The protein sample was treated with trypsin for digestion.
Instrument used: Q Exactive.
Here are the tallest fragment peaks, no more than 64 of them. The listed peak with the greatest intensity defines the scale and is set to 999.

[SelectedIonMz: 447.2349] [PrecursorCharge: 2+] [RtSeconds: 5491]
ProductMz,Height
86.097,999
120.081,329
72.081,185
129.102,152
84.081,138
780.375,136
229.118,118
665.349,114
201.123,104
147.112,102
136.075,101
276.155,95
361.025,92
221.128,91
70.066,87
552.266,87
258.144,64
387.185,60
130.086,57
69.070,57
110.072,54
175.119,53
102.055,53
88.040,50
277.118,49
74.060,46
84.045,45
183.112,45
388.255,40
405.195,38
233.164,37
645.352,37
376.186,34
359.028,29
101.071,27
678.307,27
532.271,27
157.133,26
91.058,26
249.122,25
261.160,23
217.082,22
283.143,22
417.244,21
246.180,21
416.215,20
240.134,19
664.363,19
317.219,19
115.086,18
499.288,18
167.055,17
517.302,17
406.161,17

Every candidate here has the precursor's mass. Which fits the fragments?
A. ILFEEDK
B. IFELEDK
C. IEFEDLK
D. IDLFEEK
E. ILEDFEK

D, namely IDLFEEK. Counting the matched b and y ions gives 2 for A, 3 for B, 2 for C, 7 for D and 3 for E.

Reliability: almost certain, 99%
Fragment ions: 84.045 -> immonium E-H2O, 84.081 -> immonium K-NH3, 86.097 -> immonium L/I, 88.040 -> immonium D, 102.055 -> immonium E, 120.081 -> immonium F, 129.102 -> y1-H2O, 130.086 -> y1-NH3, 147.112 -> y1, 201.123 -> a2, 229.118 -> b2, 233.164 -> internal LF-CO, 249.122 -> internal FE-CO, 258.144 -> y2-H2O, 261.160 -> internal LF, 276.155 -> y2, 277.118 -> internal FE, 376.186 -> internal DLF, 387.185 -> y3-H2O, 405.195 -> y3, 406.161 -> internal FEE, 552.266 -> y4, 665.349 -> y5, 780.375 -> y6